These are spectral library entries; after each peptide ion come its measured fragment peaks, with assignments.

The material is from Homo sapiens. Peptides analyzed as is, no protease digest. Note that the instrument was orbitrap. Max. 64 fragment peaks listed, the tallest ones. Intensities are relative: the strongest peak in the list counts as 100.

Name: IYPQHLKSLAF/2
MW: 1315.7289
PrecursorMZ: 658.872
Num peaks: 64
101.071 6 immonium Q
110.071 20 immonium H
119.049 6
120.081 49 immonium F
129.102 25
136.075 100 immonium Y
142.122 7
145.727 6
157.134 6
159.091 8
165.054 19
166.086 27 y1
169.133 6
182.081 34
185.129 5
187.144 34
201.122 5
215.139 19
218.244 10
226.119 22
237.124 14 y2
249.160 44 a2
251.150 6
259.122 13
295.165 9
363.176 9 internal PQH
393.250 5
407.204 9
424.262 4
438.259 5
441.296 6
462.708 5
468.713 23
476.262 9 internal PQHL
476.712 7
482.711 6
519.259 5
520.800 14 y9++
525.254 10
533.249 15
539.252 8
565.335 6 y5
567.246 21
573.722 5
650.400 6
678.413 7 y6
766.321 5
792.858 5
802.389 8
804.474 5
815.470 17 y7
851.369 7
875.506 19
917.408 7
936.398 6
964.406 24
1032.446 33
1033.422 8
1040.587 21 y9
1044.445 35
1133.479 12
1145.485 37
1246.567 85
1258.562 48
Match probability: 99%

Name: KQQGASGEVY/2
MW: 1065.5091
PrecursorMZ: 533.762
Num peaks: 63
84.044 5 immonium E-H2O
84.081 13 immonium K-NH3
86.097 13
91.054 2
98.984 1
101.071 4 immonium Q
102.055 11 immonium E
110.072 2
119.049 2
123.044 3
129.102 12
134.060 7
136.076 50 immonium Y
147.044 2
165.054 44
180.066 24
182.081 93 y1
187.071 8 internal GE
204.048 5
210.961 1
215.769 1
217.101 1
219.674 2
221.749 1
222.124 1
239.149 2 b2-H2O
240.133 2 b2-NH3
242.149 1
257.124 2 internal QQ
257.159 2 b2
274.103 8 internal SGE
281.149 18 y2
313.116 1
373.172 2 internal SGEV
384.147 1
385.223 3 b3
411.245 2
431.187 2
455.186 2
476.292 2
476.798 12
513.199 2
513.275 8 b5
530.224 3
582.291 4 b6-H2O
600.306 7 b6
629.290 2
640.288 2
657.326 10 b7
658.311 8
751.329 3
757.378 4
768.361 8 b8-H2O
769.354 15 b8-NH3
786.374 100 b8
850.398 3
857.442 11 a9
867.427 5 b9-H2O
868.411 6 b9-NH3
885.439 31 b9
934.561 4
952.584 2
1066.515 7 prec
Match probability: 99%

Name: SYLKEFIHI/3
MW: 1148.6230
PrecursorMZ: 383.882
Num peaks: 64
84.045 2 immonium E-H2O
84.081 22 immonium K-NH3
86.097 94 immonium L/I
87.055 9
89.060 2
91.055 3
107.049 6
110.071 48 immonium H
113.060 8
119.049 7
120.081 17 immonium F
129.102 78
132.102 6 y1
136.076 84 immonium Y
147.044 2
156.077 2
157.132 3
159.113 3
164.046 2
166.061 3
178.086 15
197.165 3
218.115 9
223.107 100 a2
223.155 7
242.186 6 internal LK
249.159 16
251.102 6 b2
251.150 11 y2-H2O
255.970 2
264.065 7
269.161 44 y2
271.228 3
285.134 11
314.156 3
324.032 3
329.102 4
357.781 3
360.822 2
365.828 13
371.227 3 internal LKE
373.103 3
382.244 8 y3
393.730 13 y6++
398.219 5 internal FIH
437.171 2
444.241 4
444.742 5
450.270 7 y7++
481.258 2
505.178 2
509.251 3
518.295 6 internal LKEF
522.308 5
527.262 8 internal EFIH
529.315 4 y4
546.286 3
640.345 13 y5-H2O
655.354 7
658.354 30 y5
750.410 9
768.434 2 y6-H2O
786.451 19 y6
1149.638 9
Match probability: 99%